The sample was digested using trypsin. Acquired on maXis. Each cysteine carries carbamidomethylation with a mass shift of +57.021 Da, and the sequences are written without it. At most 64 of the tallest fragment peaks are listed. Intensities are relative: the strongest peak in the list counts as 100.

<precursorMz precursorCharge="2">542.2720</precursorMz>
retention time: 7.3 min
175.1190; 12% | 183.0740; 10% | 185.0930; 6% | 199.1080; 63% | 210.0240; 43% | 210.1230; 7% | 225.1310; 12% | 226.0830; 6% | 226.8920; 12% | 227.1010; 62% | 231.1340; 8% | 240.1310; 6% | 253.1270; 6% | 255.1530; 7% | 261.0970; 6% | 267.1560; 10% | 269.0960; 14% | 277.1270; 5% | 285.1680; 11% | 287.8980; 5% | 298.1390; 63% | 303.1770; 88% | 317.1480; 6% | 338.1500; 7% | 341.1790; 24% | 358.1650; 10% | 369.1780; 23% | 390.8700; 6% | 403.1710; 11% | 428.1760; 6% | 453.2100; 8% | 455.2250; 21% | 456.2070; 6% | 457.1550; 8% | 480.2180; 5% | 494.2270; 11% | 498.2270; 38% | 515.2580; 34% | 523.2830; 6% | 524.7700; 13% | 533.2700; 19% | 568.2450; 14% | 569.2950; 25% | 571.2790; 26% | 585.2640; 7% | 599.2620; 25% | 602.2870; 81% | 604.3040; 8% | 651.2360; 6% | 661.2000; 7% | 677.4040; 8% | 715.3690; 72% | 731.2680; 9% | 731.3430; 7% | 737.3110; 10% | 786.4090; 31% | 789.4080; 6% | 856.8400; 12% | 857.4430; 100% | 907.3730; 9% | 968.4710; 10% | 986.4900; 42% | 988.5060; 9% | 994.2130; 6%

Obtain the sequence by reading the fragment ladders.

The uncharged mass of the precursor at m/z 542.2720 (2+) is 1082.529 Da.

y-ion series, C-terminus onward, starting at 19.018 (water plus a proton):
y1 175.1190: +156.1012 = R
y2 303.1770: +128.0580 = Q
y4 515.2580: +212.0810 = maybe D + P; order not shown
y5 602.2870: +87.0290 = S
y6 715.3690: +113.0820 = L/I
y7 786.4090: +71.0400 = A
y8 857.4430: +71.0340 = A
y9 986.4900: +129.0470 = E
Delta mass, final y ion to intact peptide (MH+): 97.05 = P

b series, N-terminal end first, starting from the mass of a proton (1.007):
b2 227.1010: +226.0937 = maybe E + P; order not shown
b3 298.1390: +71.0380 = A
b4 369.1780: +71.0390 = A
b6 569.2950: +200.1170 = maybe L/I + S, or T + V; order not shown

Sequence with mass gaps: PEAALS<gap 212.0810>QR. I and L are not distinguished.

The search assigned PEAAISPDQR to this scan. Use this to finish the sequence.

Gap 212.0810 -> PD (212.080)
Total: 1082.536 Da calculated, 1082.529 Da from the precursor.

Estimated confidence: 99%
Peak annotations: 175.1190: y1, 185.0930: int SP, 199.1080: a2, 227.1010: b2, 285.1680: y2-18, 298.1390: b3, 303.1770: y2, 341.1790: a4, 369.1780: b4, 428.1760: int SPDQ, 498.2270: y4-17, 515.2580: y4, 533.2700: prec-18^2, 569.2950: b6, 585.2640: y5-17, 602.2870: y5, 715.3690: y6, 786.4090: y7, 857.4430: y8, 968.4710: y9-18, 986.4900: y9